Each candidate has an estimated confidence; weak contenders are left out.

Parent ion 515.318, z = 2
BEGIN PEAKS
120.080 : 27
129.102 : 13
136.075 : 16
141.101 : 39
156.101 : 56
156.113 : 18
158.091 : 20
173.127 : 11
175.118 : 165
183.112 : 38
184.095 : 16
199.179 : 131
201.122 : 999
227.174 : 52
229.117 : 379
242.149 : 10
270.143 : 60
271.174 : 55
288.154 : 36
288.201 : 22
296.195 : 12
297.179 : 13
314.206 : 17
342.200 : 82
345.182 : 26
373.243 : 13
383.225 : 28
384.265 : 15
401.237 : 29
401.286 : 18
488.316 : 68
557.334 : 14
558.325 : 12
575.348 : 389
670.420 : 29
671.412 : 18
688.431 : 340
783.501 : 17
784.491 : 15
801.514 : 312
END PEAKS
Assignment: DILLSSLIR, firm
Elemental formula: C46H84N12O14; Matched intensity: 90%; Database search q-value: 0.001; Termini: one end was not made by the enzyme; Residues the ladder does not order: D1-I2
Assignments: 158.091 = y1-NH3, 175.118 = y1, 199.179 = internal-IL-CO, 201.122 = a2, 227.174 = internal-IL, 229.117 = b2, 270.143 = internal-LSS-H2O, 271.174 = y2-NH3, 288.154 = internal-LSS, 288.201 = y2, 314.206 = a3, 342.200 = b3, 401.237 = internal-LLSS, 401.286 = y3, 488.316 = y4, 557.334 = y5-H2O, 558.325 = y5-NH3, 575.348 = y5, 670.420 = y6-H2O, 688.431 = y6, 783.501 = y7-H2O, 784.491 = y7-NH3, 801.514 = y7

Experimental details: Taxon: Mus musculus. Digestion protease: trypsin. MS/MS on Q Exactive HF, fragmentation by HCD.